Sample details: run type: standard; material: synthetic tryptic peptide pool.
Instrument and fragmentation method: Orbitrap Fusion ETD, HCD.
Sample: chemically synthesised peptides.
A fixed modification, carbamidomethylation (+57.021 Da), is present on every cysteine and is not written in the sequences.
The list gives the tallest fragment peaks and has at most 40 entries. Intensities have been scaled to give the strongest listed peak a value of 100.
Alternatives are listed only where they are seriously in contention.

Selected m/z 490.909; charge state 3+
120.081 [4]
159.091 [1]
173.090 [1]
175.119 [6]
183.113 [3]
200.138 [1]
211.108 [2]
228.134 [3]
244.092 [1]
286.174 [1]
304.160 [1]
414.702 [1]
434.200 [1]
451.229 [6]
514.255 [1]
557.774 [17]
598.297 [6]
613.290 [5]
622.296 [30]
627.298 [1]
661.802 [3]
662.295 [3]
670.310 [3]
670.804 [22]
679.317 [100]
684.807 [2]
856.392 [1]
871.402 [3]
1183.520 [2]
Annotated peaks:
175.119  y1
304.160  y2
451.229  y3
598.297  y4
871.402  y6
514.255  y7^2
557.774  y8^2
622.296  y9^2
679.317  y10^2
228.134  b2
434.200  y3-NH3
613.290  y9-H2O^2
670.804  y10-NH3^2
211.108  b2-NH3
670.310  b6-NH3
856.392  b7-NH3
200.138  a2
244.092  int NE
120.081  immonium F
159.091  immonium W
Suggested sequence: INESRSWFFER (almost certain, 99%)
Mods: none
Formula: C67H95N19O19
Intensity explained: 92%
Order not shown by the fragments: S6-W7